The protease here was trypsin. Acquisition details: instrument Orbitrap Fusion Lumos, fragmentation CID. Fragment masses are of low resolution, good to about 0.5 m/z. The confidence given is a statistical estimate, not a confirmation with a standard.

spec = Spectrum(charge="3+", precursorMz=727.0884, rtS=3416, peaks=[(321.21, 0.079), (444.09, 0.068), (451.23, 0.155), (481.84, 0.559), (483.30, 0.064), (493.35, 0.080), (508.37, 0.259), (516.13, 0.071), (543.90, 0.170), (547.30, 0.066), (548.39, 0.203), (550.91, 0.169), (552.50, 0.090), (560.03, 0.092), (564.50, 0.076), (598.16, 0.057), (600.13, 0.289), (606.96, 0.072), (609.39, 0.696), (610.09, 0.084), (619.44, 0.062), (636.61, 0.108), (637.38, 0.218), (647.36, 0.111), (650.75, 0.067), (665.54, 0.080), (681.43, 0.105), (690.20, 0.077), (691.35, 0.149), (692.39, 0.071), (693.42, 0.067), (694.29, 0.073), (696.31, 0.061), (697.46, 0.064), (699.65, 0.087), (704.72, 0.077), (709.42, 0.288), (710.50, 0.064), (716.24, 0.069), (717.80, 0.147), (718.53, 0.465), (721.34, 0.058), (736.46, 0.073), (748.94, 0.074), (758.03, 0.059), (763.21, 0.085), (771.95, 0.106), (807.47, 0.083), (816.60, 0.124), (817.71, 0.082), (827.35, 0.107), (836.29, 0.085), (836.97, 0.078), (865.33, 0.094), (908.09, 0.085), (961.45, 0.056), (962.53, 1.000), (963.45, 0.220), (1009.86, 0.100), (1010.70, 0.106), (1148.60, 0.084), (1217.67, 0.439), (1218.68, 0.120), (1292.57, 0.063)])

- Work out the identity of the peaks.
  y6 962.53
b9++ 609.39
y6++ 481.84
b4 718.53
b9 1217.67
y2 508.37
y6 iso1 963.45
y3 637.38
b8-H2O++ 550.91
y1 451.23
b9 iso1 1218.68
b12++ 771.95
b14++ or y5 865.33
b8++ 560.03
b13++ 836.29
y8 1148.60
y4 736.46
y3-H2O 619.44

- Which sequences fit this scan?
    IK(+304.21)GDVDVSVPEVEGK(+304.21), 0.99

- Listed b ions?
  b4, b8, b9, b12 and b13.

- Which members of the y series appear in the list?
  y1, y2, y3, y4, y6 and y8.